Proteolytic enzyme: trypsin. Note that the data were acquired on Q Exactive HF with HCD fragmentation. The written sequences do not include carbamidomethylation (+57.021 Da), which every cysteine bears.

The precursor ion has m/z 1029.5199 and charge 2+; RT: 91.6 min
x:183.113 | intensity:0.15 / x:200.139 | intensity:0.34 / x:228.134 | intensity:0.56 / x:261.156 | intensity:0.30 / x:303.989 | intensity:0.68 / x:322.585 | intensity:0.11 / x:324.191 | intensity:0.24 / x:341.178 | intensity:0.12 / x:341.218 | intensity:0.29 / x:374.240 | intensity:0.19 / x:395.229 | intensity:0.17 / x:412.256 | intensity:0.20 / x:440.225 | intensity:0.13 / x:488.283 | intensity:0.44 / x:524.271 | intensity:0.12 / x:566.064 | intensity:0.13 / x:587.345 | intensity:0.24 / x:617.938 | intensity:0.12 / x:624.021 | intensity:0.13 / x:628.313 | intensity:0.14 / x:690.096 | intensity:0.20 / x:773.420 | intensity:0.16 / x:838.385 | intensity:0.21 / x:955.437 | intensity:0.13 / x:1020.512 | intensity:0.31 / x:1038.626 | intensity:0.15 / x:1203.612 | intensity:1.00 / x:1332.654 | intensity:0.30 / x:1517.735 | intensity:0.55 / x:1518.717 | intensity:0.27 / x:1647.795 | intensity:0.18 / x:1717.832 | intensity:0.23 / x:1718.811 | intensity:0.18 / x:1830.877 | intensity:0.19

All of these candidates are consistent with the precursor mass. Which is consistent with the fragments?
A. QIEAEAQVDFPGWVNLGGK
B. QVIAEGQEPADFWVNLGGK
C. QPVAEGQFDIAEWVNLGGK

Answer: B

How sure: 99%
Assigned peaks:
261.156: y3
374.240: y4
488.283: y5
587.345: y6
773.420: y7
1203.612: y11
1332.654: y12
1517.735: y14
1717.832: y16
1830.877: y17
228.134: b2
341.218: b3
412.256: b4
324.191: b3-NH3
395.229: b4-NH3
524.271: b5-NH3
838.385: b8-NH3
200.139: a2
1020.512: precursor-H2O^2+